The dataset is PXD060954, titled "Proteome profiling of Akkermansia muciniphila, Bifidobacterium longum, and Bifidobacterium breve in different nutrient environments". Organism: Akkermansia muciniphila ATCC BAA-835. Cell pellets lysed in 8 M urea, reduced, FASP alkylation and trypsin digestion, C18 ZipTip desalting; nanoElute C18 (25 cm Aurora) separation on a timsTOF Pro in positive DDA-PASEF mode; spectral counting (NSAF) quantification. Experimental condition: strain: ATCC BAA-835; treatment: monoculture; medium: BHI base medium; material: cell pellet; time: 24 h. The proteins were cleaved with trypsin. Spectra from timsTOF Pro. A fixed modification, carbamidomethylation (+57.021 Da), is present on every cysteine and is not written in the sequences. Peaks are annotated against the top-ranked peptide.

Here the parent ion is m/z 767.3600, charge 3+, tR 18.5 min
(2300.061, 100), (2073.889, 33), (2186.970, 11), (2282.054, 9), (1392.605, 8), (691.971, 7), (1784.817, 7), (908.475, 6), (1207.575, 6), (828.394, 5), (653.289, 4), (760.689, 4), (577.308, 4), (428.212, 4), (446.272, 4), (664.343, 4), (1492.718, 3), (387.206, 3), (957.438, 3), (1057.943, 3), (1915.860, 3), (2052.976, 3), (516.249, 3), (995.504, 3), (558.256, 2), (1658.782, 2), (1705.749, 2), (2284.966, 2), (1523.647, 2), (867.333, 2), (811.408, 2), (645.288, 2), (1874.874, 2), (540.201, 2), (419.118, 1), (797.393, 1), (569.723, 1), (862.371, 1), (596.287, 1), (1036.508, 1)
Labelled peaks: 446.27 [y4]; 577.31 [y5 +M]; 664.34 [y6 +S]; 811.41 [y7 +F]; 908.48 [y8 +P]; 995.50 [y9 +S]; 1207.58 [y11 +PD]; 1492.72 [y13 +RE]; 828.39 [y14^2 +Y]; 1784.82 [y15 +E]; 957.44 [y16^2 +E]; 2073.89 [y17 +C]; 691.97 [y17^3]; 2186.97 [y18 +I]; 387.21 [b3 +IIC]; 516.25 [b4 +E]; 645.29 [b5 +E]; 653.29 [b10^2]; 1392.61 [b11 +S]; 862.37 [b14^2 +PFS]; 1705.75 [b14-H2O]; 2300.06 [precursor]
Best match: IICEEYREPDSPFSMGLTR - 99%
Modified residues: only the fixed ones
Molecular formula: C99H154N26O33S2
Calculated mass: 2299.0613 Da
Mass error: -1.4 ppm
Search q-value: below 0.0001
Neutral mass: 2299.058 Da